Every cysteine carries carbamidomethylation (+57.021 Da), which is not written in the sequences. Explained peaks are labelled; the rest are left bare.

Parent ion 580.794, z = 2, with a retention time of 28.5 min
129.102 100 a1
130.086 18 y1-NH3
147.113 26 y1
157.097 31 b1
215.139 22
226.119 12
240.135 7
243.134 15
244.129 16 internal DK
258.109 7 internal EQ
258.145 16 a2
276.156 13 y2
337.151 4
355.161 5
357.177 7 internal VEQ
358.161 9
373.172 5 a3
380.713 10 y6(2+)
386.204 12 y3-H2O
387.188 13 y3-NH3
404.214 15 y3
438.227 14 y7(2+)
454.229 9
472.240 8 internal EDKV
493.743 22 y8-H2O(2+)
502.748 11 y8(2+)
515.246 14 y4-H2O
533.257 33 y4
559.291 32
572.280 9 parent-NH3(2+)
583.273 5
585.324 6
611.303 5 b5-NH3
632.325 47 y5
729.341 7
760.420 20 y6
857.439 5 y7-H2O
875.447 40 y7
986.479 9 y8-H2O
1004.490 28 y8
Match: [Carbamyl]-LEDKVEQEK
Reliability: 99%
Mods: carbamylation on the N-terminus; Monoisotopic mass: 1159.5721 Da; From protein: GTPase IMAP family member 4 (GIMAP4, Q9NUV9); Residues: 266-274; Observed mass: 1159.573 Da; Order not fixed by the main ion series: none

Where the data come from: Sample: Homo sapiens. Sample conditions: clinical group: histologically normal; time: adult; material: CD4+ T cells; extract: basic reversed-phase peptide fractionation; method: basic reversed-phase fractionation, LTQ Orbitrap Elite; fraction: 02. Enzymatic digestion was performed using trypsin. Precursor fragmentation: HCD.